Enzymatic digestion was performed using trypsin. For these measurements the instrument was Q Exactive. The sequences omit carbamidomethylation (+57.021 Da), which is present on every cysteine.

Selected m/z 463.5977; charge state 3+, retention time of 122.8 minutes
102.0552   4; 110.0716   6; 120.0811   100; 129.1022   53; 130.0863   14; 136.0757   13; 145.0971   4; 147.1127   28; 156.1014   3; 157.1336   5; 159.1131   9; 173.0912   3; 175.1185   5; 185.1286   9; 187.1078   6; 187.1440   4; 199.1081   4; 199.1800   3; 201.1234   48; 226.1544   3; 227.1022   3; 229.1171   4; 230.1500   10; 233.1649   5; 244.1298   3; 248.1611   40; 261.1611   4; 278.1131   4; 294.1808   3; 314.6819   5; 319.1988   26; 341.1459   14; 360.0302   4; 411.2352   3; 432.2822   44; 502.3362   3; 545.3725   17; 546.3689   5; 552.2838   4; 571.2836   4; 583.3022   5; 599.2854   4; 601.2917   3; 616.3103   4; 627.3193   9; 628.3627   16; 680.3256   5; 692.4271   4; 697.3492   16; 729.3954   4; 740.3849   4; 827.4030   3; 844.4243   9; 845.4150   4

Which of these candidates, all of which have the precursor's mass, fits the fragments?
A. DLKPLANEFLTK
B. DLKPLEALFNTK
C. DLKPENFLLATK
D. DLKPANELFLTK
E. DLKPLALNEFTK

Answer: C
b and y ions with a match: 3 for A, 3 for B, 10 for C, 3 for D and 3 for E.

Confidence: 99%
Fragment assignments:
immonium E	102.0552
immonium F	120.0811
y1-H2O	129.1022
y1-NH3	130.0863
internal AT-CO	145.0971
y1	147.1127
internal LA-CO	157.1336
internal AT	173.0912
internal LA	185.1286
internal PE-CO	199.1081
a2	201.1234
internal KP	226.1544
internal PE	227.1022
b2	229.1171
y2-H2O	230.1500
internal FL-CO	233.1649
y2	248.1611
internal FL	261.1611
y3	319.1988
internal PEN	341.1459
y4	432.2822
y5	545.3725
b5	583.3022
y11-H2O^2	628.3627
b6-NH3	680.3256
y6	692.4271
b6	697.3492
b7-NH3	827.4030
b7	844.4243